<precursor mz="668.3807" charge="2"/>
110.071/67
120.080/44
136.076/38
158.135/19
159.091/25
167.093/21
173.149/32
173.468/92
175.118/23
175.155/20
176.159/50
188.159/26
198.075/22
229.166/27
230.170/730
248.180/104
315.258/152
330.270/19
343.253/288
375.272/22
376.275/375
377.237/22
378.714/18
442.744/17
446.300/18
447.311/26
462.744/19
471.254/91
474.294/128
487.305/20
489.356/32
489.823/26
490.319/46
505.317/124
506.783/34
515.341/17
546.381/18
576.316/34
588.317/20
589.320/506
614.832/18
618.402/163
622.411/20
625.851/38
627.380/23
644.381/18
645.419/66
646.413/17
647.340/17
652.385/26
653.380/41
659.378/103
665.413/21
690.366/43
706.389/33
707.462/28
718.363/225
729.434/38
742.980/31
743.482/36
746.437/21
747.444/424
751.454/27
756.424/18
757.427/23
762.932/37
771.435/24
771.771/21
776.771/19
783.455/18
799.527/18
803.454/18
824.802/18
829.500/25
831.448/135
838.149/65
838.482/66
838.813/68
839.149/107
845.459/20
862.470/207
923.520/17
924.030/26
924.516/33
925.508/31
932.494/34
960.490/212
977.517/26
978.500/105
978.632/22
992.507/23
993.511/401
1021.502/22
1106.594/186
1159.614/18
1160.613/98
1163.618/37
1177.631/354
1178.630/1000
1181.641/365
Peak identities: 376.28 is y(1) +K[+229.1629]; 505.32 is y(2) +E; 618.40 is y(3) +L; 747.44 is y(4) +E; 862.47 is y(5) +D; 993.51 is y(6) +M; 343.25 is b(1) +[+229.1629]-L; 474.29 is b(2) +M; 589.32 is b(3) +D; 718.36 is b(4) +E; 831.45 is b(5) +L; 960.49 is b(6) +E; 487.31 is y(2)-H2O; 729.43 is y(4)-H2O; 315.26 is a(1); 446.30 is a(2); 690.37 is a(4); 803.45 is a(5); 932.49 is a(6); 659.38 is prec-H2O^2; 230.17 is cleaved tag
Possible peptides:
  [+229.1629]-LMDELEK[+229.1629] 99%
PTMs: a TMT 6/10/11-plex tag on the N-terminus and a TMT 6/10/11-plex tag on K7 | Precursor mass error: -4.0 ppm | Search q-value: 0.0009 | Protein match: Protein GET1 (GET1, G0S1H2) | Species: Chaetomium thermophilum | Stretches of unproven order: none

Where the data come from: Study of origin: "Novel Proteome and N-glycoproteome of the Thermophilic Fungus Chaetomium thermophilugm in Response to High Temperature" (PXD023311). This sample is of Thermochaetoides thermophila origin. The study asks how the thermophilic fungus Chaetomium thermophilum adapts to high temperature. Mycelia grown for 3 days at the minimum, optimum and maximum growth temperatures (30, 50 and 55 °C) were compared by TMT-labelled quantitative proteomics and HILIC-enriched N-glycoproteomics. Mycelium ground in liquid nitrogen, phenol extraction, trypsin digestion, TMT-10plex labelling, high-pH reversed-phase fractionation; HILIC glycopeptide enrichment with PNGase F deglycosylation; nanoLC-MS/MS data-dependent acquisition on Orbitrap. Sample conditions: strain: CGMCC 3.17990; material: mycelium; medium: CCM medium; time: 3 days growth; temperature: 30, 50 and 55 °C mixed in one TMT set; fraction: 9. Proteolysis: trypsin. Fragmentation: HCD; instrument: Q Exactive Plus.